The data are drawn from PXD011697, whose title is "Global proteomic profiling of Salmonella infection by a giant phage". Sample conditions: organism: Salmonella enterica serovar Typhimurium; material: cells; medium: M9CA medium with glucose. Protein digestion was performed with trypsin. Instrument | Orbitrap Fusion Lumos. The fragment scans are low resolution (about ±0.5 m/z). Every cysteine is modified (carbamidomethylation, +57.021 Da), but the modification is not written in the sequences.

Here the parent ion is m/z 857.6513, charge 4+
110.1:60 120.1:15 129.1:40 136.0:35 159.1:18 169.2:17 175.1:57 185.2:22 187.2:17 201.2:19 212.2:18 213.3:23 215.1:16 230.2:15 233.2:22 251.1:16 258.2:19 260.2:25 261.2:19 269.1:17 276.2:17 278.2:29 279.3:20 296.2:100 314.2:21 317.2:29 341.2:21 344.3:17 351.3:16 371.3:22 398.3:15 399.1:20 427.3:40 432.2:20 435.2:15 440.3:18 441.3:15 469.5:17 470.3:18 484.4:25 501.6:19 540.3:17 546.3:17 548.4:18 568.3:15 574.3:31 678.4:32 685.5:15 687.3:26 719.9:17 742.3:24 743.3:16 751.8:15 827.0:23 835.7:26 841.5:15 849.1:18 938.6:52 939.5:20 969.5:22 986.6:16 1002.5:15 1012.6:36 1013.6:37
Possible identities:
1) ASHMFLSPDKDGQM(+15.99)TIYQTSGNPYGHIIM(+15.99)R (0.99)
PTMs: oxidation on M14 and oxidation on M29
Explained intensity: 38%
Cleavages seen: 13 of 29
Identified fragments: 175.1 y1 | 435.2 y3 | 548.4 y4 | 685.5 y5 | 742.3 y6 | 1002.5 y8 | 827.0 y14++ | 159.1 b2 | 296.2 b3 | 427.3 b4 | 574.3 b5 | 687.3 b6 | 344.3 b6++ | 986.6 b9 | 278.2 b3-H2O | 399.1 a4 | 110.1 H immonium | 120.1 F immonium | 136.0 Y immonium